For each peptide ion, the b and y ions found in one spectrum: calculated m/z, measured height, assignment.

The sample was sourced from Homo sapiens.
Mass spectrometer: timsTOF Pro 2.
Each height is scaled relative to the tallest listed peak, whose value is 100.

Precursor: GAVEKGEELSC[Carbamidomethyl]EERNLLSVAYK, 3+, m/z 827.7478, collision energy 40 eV
310.18,66% "y2"
357.18,40% "b4"
381.21,77% "y3"
480.28,62% "y4"
485.27,43% "b5"
567.31,35% "y5"
596.84,74% "y10^2"
671.34,100% "b7"
784.89,66% "y13^2"
800.38,48% "b8"
841.43,95% "y14^2"
907.52,37% "y8"
913.46,18% "b9"
957.96,67% "b17^2"
970.48,32% "y16^2"
998.99,33% "y17^2"
1000.49,31% "b10"
1001.48,86% "b18^2"
1051.02,36% "b19^2"
1063.03,60% "y18^2"
1063.63,93% "y9"
1086.53,67% "b20^2"
1127.55,59% "y19^2"
1168.07,48% "b21^2"
1177.09,48% "y20^2"
1212.61,41% "y21^2"

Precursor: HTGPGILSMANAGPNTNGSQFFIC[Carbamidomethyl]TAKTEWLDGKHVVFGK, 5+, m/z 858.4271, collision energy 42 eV
450.21,72% "b5"
563.29,46% "b6"
575.79,100% "b12^2"
604.30,85% "b13^2"
676.38,78% "b7"
758.40,84% "y13^2"
763.41,42% "b8"
871.51,65% "y8"
894.45,75% "b9"
965.49,88% "b10"
1079.53,55% "b11"
1118.58,56% "y19^2"
1150.57,11% "b12"
1207.59,52% "b13"

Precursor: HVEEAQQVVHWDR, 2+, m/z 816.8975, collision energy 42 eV
237.13,66% "b2"
290.15,88% "y2"
366.18,37% "b3"
476.23,36% "y3"
495.22,44% "b4"
566.26,63% "b5"
613.28,66% "y4"
694.32,35% "b6"
712.35,100% "y5"
811.42,15% "y6"
822.37,42% "b7"
921.44,51% "b8"
939.48,37% "y7"
1020.51,16% "b9"
1067.54,28% "y8"
1138.58,43% "y9"
1157.57,41% "b10"
1267.62,73% "y10"
1396.66,71% "y11"
1458.68,7% "b12"

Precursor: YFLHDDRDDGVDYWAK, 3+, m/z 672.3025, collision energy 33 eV
218.15,66% "y2"
311.14,42% "b2"
561.28,52% "b4"
567.29,32% "y4"
589.25,73% "b9^2"
617.76,66% "b10^2"
667.29,80% "b11^2"
670.30,59% "y11^2"
676.31,63% "b5"
682.32,33% "y5"
724.81,65% "b12^2"
727.81,100% "y12^2"
791.34,21% "b6"
796.34,66% "y13^2"
806.34,82% "b13^2"
838.41,75% "y7"
852.88,93% "y14^2"
899.38,37% "b14^2"
926.42,37% "y15^2"
947.44,18% "b7"
953.44,50% "y8"
1068.46,28% "y9"
1224.56,33% "y10"
1234.51,34% "b10"